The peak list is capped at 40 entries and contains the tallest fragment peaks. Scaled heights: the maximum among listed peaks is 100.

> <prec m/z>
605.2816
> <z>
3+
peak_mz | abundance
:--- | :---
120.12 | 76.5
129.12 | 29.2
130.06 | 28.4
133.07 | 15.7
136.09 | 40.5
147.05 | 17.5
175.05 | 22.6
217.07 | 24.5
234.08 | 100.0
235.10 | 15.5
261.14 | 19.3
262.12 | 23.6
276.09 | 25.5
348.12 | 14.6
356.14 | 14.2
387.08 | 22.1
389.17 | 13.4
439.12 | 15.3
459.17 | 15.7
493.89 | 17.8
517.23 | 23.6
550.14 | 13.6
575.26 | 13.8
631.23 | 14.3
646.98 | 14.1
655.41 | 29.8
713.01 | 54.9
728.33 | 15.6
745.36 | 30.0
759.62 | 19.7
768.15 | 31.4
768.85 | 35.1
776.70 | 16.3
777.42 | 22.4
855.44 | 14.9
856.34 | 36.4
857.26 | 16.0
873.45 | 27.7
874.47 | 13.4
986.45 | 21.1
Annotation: {"120.12": "immonium F", "129.12": "y1-18", "136.09": "immonium Y", "147.05": "y1", "234.08": "a2", "261.14": "y2", "262.12": "b2", "389.17": "y3", "493.89": "y8^2", "517.23": "y4", "575.26": "y9^2", "631.23": "y5", "655.41": "y10^2", "713.01": "y11^2", "728.33": "y6-17", "745.36": "y6", "873.45": "y7", "874.47": "y7 iso1", "986.45": "y8"}
Shortlist:
1. NFQDC(+57.02)YIQNNKQNK | near certain
Mods: carbamidomethylation on C5
Formula: C76H116N24O26S
Calculated mass: 1812.8213 Da
Precursor mass error: +0.9 ppm
Bonds covered: 12 of 13
Measured neutral mass: 1812.823 Da

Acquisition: The sample analysed here came from Plasmodium berghei anka. Experimental condition: strain: ANKA. Fragment tolerance: 0.5 m/z.